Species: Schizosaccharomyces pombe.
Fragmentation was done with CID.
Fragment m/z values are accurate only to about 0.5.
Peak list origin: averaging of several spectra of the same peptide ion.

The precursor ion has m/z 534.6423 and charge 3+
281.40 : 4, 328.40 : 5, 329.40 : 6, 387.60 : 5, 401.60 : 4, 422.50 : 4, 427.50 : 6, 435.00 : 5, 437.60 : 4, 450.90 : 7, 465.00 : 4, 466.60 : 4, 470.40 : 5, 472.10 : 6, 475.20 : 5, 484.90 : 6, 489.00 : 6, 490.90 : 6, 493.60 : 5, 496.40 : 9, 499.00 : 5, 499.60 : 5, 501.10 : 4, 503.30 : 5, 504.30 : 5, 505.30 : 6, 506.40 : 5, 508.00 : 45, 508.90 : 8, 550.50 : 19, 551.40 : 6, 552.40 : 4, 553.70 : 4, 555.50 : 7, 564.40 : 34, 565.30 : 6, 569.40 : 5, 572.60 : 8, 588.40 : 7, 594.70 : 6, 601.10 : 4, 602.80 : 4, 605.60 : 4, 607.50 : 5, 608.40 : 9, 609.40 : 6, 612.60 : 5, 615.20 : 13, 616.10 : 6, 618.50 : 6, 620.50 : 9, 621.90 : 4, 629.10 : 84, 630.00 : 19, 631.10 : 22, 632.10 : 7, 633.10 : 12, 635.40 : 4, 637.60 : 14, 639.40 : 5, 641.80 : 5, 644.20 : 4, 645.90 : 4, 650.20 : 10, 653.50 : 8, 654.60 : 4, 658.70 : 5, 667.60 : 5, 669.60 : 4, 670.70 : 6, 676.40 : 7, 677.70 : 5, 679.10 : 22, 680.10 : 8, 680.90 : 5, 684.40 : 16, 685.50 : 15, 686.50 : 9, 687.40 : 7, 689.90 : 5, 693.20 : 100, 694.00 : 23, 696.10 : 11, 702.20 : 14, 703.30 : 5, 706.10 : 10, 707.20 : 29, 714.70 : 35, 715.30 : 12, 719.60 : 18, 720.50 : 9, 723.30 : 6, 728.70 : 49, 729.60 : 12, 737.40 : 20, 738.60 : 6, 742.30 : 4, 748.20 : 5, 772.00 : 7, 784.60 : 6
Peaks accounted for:
- y(4), 475.20
- y(5), 588.40
- y(11)(2+), 650.20
- b(8)(2+), 508.00
- b(9)(2+), 564.40
- b(10)(2+), 629.10
- b(11)(2+), 693.20
- b(12)(2+), 728.70
- b(12)-H2O(2+), 719.60
- y(6) or b(5), 702.20
Interpretation: RFREIVVNIEQAK
Assignment confidence: secure, 99%
Elemental formula: C71H120N22O20
Share of listed intensity explained: 34%
Bond coverage: 6 of 12
Protein's organism: Schizosaccharomyces pombe
Order not shown by the fragments: R1-F2, R3-N8